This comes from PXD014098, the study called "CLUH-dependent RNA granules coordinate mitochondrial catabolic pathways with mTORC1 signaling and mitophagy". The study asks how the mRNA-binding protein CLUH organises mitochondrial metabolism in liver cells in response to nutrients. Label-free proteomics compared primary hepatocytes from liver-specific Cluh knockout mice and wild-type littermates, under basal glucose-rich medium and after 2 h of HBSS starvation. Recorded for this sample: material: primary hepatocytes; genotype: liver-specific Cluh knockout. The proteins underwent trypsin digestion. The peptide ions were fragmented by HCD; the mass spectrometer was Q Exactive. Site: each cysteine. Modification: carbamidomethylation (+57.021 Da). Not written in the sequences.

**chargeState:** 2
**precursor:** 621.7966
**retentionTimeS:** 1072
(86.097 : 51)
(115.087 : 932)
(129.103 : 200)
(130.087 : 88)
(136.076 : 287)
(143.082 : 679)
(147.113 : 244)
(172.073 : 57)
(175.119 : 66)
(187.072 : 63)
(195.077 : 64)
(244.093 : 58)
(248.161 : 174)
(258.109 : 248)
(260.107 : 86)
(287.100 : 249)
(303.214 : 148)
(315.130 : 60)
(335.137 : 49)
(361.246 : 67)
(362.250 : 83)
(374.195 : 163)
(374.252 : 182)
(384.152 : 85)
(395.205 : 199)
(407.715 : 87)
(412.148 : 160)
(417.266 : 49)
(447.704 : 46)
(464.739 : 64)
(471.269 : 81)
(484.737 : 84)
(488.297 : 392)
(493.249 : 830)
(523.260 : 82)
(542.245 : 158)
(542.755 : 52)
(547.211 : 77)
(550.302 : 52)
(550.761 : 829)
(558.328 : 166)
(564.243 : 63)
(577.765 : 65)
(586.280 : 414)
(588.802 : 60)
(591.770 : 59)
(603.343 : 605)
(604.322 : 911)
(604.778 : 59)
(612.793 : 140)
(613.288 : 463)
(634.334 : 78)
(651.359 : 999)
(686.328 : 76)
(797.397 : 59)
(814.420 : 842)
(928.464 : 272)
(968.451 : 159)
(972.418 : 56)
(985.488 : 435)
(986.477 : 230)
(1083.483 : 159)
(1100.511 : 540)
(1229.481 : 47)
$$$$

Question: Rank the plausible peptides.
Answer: AADGNYYNARK (high)

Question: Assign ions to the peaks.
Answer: 115.087 a2, 129.103 y1-H2O, 130.087 y1-NH3, 136.076 immonium Y, 143.082 b2, 147.113 y1, 172.073 GN internal, 187.072 AD internal, 244.093 ADG internal, 258.109 b3, 287.100 DGN internal, 303.214 y2, 315.130 b4, 335.137 GNY internal, 374.252 y3, 407.715 y6++, 412.148 b5-NH3, 464.739 y7++, 471.269 y4-NH3, 484.737 y8-NH3++, 488.297 y4, 493.249 y8++, 542.245 y9-NH3++, 550.761 y9++, 577.765 y10-NH3++, 586.280 y10++, 612.793 precursor-H2O++, 613.288 precursor-NH3++, 634.334 y5-NH3, 651.359 y5, 797.397 y6-NH3, 814.420 y6, 928.464 y7, 985.488 y8, 1083.483 y9-NH3, 1100.511 y9

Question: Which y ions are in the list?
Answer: y1, y2, y3, y4, y5, y6, y7, y8, y9 and y10.

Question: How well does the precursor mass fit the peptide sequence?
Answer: The deviation from the calculated m/z of 621.7967 is -0.2 ppm.

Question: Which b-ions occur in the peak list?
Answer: b2, b3 and b4.